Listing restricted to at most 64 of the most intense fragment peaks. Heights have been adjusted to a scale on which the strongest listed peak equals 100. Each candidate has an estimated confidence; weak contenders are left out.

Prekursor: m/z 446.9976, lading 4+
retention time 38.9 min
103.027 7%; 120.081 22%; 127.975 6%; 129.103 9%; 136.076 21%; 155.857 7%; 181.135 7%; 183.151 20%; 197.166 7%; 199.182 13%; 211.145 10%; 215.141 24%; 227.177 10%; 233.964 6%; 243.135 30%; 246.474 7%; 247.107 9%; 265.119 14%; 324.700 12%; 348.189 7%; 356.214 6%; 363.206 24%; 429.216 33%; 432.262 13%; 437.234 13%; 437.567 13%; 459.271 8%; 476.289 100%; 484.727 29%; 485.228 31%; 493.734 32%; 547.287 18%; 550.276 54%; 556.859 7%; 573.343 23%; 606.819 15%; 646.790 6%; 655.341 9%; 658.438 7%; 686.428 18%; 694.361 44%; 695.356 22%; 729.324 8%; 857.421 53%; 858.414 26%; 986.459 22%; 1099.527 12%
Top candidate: KYALPLLEYFDREK - 0.99
PTMs: none
Elemental formula: C85H129N19O23
Error: +5.8 ppm
Explained intensity: 82%
Cleavages seen: 9 of 13
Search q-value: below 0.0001
Peak annotations:
* 432.262 = y3
* 547.287 = y4
* 694.361 = y5
* 857.421 = y6
* 429.216 = y6²⁺
* 986.459 = y7
* 493.734 = y7²⁺
* 1099.527 = y8
* 550.276 = y8²⁺
* 606.819 = y9²⁺
* 655.341 = y10²⁺
* 437.234 = y10³⁺
* 363.206 = b3
* 476.289 = b4
* 573.343 = b5
* 686.428 = b6
* 129.103 = y1-H2O
* 484.727 = y7-H2O²⁺
* 485.228 = y7-NH3²⁺
* 459.271 = b4-NH3
* 658.438 = a6
* 183.151 = int LP-CO
* 199.182 = int LL-CO
* 211.145 = int LP
* 215.141 = int LE-CO
* 227.177 = int LL
* 243.135 = int LE
* 120.081 = immonium F
* 136.076 = immonium Y
* 437.567 = y10³⁺ isotope

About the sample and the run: Source organism: Desulfofundulus sp. TPOSR. Sample details: strain: TPOSR (DSM 110707); genome: GCF_011393055.1; material: cells; treatment: lactate (20 mM) as electron donor; time: mid-exponential phase. The enzyme used for digestion was trypsin. How were the spectra acquired? On Orbitrap Exploris 480, using HCD.